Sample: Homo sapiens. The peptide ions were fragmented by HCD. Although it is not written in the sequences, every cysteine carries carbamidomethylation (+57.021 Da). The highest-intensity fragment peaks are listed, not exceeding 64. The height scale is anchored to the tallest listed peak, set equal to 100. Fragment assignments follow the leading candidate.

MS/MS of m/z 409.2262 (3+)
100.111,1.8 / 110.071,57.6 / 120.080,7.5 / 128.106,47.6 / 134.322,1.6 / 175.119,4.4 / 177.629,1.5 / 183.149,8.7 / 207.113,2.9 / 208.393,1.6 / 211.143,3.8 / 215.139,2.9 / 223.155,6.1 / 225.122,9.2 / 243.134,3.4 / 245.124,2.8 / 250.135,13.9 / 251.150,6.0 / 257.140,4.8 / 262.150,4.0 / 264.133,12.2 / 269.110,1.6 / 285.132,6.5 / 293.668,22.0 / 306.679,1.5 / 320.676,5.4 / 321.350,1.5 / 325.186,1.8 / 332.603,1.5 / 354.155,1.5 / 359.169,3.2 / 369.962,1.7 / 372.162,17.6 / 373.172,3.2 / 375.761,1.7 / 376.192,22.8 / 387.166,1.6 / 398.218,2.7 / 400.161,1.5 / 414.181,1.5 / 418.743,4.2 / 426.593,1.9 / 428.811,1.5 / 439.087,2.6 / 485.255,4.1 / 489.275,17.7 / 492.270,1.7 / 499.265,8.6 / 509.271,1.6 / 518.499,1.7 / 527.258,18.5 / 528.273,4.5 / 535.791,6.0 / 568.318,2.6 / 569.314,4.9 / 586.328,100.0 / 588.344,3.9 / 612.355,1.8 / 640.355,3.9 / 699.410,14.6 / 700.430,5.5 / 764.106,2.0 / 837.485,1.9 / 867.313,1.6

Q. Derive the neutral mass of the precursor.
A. It comes to 1224.657 Da, via (m/z − 1.00728) × 3.

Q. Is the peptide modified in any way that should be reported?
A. Yes, acetylation on the N-terminus.

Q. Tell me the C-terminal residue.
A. It is arginine (R).

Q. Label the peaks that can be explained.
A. [(175.119, "y1"), (262.150, "y2"), (376.192, "y3"), (489.275, "y4"), (586.328, "y5"), (293.668, "y5++"), (699.410, "y6"), (418.743, "y7++"), (492.270, "y8++"), (535.791, "y9++"), (243.134, "b2"), (527.258, "b4"), (264.133, "b4++"), (640.355, "b5"), (320.676, "b5++"), (245.124, "y2-NH3"), (359.169, "y3-NH3"), (568.318, "y5-H2O"), (225.122, "b2-H2O"), (128.106, "a1"), (215.139, "a2"), (499.265, "a4"), (183.149, "int. LP-CO"), (211.143, "int. LP"), (223.155, "int. HL-CO"), (251.150, "int. HL"), (257.140, "int. FH-CO"), (285.132, "int. FH"), (325.186, "int. PIN"), (354.155, "int. SFH-H2O"), (372.162, "int. SFH"), (398.218, "int. FHL"), (110.071, "imm H"), (120.080, "imm F")]

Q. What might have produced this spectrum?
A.
#1 (ac)-ISFHLPINSR (secure)

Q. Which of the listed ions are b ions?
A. b2, b4 and b5.

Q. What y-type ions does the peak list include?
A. y1, y2, y3, y4, y5, y6, y7, y8 and y9.

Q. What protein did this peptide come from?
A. Transmembrane emp24 domain-containing protein 10 (TMED10, P49755), residues 32 to 41.